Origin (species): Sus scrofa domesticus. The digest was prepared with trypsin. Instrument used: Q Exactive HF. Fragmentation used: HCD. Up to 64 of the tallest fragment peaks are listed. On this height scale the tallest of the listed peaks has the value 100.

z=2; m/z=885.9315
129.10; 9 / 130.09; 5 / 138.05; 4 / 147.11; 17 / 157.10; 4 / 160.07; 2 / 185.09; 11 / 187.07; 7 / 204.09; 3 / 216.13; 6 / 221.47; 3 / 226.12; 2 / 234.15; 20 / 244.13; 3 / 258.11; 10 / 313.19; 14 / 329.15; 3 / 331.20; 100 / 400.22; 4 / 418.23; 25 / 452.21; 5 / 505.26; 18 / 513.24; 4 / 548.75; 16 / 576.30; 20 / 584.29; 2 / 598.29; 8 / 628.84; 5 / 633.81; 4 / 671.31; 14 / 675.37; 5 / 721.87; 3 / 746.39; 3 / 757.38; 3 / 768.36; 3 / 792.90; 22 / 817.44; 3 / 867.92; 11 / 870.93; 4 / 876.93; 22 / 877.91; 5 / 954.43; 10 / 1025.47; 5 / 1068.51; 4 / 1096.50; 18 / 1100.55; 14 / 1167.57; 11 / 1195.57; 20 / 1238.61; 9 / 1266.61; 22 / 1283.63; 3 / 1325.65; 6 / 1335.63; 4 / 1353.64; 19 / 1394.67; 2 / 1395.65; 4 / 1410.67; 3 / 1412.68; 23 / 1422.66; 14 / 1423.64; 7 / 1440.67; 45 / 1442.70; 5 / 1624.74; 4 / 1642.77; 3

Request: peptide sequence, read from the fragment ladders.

Neutral precursor mass: 1769.848 Da, from m/z 885.9315 at charge 2+.

Reading from the C-terminal end, the y series starts at water plus a proton (19.018):
y1 147.11: +128.09 = K
y2 234.15: +87.04 = S
y3 331.20: +97.05 = P
y4 418.23: +87.03 = S
y5 505.26: +87.03 = S
y6 576.30: +71.04 = A
y7 675.37: +99.07 = V
y9 817.44: +142.07 = tentatively A + A
y ion 1100.55: +283.11 = a gap of unknown composition
The whole peptide (MH+) lies 670.31 above the last y ion, matching a gap of unknown composition

b ladder (N-terminus first), start = proton (1.007):
b ion 187.07: +186.06 = possibly W, or A + D, or E + G (order not shown)
b ion 258.11: +71.04 = A
b ion 329.15: +71.04 = A
b ion 671.31: +342.16 = a gap of unknown composition
b ion 768.36: +97.05 = P
b ion 954.43: +186.07 = possibly W, or A + D, or E + G (order not shown)
b ion 1025.47: +71.04 = A
b ion 1096.50: +71.03 = A
b ion 1195.57: +99.07 = V
b ion 1266.61: +71.04 = A
b ion 1353.64: +87.03 = S
b ion 1440.67: +87.03 = S
Last b ion to whole peptide (MH+, less water): 312.18 = a gap of unknown composition

So far the sequence reads [gap 186.06]AA[gap 342.16]P[gap 186.07]AAVASSPSK, with masses in place of the unread parts.

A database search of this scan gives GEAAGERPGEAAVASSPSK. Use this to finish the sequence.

- GE: calculated 186.064, observed 186.06
- GER: calculated 342.165, observed 342.16
- GE: calculated 186.064, observed 186.07
Total: 1769.854 Da calculated, 1769.848 Da from the precursor.

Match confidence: firm, 99%
Peak annotations: 331.20 -> y_3, 1440.67 -> b_16, 418.23 -> y_4, 1412.68 -> a_16, 792.90 -> y_17^2+, 1266.61 -> b_14, 876.93 -> p-H2O^2+, 1195.57 -> b_13, 234.15 -> y_2, 576.30 -> y_6, 1353.64 -> b_15, 505.26 -> y_5, 1096.50 -> b_12, 147.11 -> y_1, 548.75 -> b_12^2+, 1100.55 -> y_12, 1422.66 -> b_16-H2O, 671.31 -> b_7, 313.19 -> y_3-H2O, 1167.57 -> a_13, 185.09 -> internal-SP, 258.11 -> b_3, 954.43 -> b_10, 129.10 -> y_1-H2O, 1238.61 -> a_14, 598.29 -> b_13^2+, 187.07 -> b_2, 1423.64 -> b_16-NH3, 1325.65 -> a_15, 216.13 -> y_2-H2O, 628.84 -> y_13^2+, 675.37 -> y_7, 1025.47 -> b_11, 130.09 -> y_1-NH3, 513.24 -> b_11^2+, 157.10 -> internal-SP-CO, 400.22 -> y_4-H2O, 1335.63 -> b_15-H2O, 633.81 -> b_14^2+, 1068.51 -> a_12, 817.44 -> y_9, 329.15 -> b_4, 757.38 -> y_16^2+, 721.87 -> y_15^2+, 768.36 -> b_8